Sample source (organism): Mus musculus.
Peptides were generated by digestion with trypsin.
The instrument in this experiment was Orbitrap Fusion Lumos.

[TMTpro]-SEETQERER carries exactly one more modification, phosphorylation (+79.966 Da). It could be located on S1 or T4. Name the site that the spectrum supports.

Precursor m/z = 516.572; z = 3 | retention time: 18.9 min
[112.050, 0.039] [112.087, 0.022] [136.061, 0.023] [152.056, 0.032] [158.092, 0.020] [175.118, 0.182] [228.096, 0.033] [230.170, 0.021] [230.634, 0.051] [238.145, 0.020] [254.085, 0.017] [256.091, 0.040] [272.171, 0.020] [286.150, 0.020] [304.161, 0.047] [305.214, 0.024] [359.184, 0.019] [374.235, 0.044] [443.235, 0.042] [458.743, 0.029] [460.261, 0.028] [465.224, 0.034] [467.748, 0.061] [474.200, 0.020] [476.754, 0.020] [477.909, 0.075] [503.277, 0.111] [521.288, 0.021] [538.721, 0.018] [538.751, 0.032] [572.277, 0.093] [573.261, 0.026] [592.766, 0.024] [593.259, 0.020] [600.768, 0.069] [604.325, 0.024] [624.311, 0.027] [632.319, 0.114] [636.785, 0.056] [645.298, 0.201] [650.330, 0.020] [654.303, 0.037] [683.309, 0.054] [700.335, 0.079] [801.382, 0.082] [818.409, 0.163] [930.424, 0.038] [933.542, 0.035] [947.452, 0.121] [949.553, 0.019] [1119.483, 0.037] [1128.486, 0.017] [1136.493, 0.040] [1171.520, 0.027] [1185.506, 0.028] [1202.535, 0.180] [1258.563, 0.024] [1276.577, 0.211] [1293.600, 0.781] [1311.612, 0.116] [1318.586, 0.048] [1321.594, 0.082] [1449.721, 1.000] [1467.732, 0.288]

The assignment to S1 agrees with y8++ at 538.751, y6 at 818.409 and y7 at 947.452, while the assignment to T4 does not. S1 is the site: [TMTpro]-S[Phospho]EETQERER.

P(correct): 99%
Peak identities: 175.118: y1, 304.161: y2, 460.261: y3, 230.634: y3++, 359.184: y5++, 818.409: y6, 947.452: y7, 538.751: y8++, 158.092: y1-NH3, 286.150: y2-H2O, 443.235: y3-NH3, 572.277: y4-NH3, 700.335: y5-NH3, 801.382: y6-NH3, 930.424: y7-NH3, 465.224: y7-H2O++, 503.277: b2-H3PO4, 632.319: b3-H3PO4, 573.261: a2, 112.087: imm(R-NH3), 305.214: tag ion